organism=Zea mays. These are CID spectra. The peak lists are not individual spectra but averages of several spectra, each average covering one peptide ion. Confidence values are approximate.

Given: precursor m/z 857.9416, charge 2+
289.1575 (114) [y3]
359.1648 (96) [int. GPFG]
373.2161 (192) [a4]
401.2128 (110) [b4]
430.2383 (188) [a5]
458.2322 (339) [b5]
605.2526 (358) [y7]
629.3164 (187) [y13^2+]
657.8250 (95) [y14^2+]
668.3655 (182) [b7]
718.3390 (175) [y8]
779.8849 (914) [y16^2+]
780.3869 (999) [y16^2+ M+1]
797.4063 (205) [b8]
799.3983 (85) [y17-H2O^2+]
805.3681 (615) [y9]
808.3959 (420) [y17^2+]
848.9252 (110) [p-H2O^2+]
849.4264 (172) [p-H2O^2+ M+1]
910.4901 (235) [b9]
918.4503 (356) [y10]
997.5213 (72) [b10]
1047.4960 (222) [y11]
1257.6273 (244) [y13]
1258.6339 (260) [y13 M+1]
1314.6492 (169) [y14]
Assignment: VGPFGPLEISLGSGDGGR (confidence 99%)
Elemental formula: C75H119N21O25
Bond coverage: 10 of 17
Residues the ladder does not order: P3-F4, P6-L7, G12-D15, G16-R18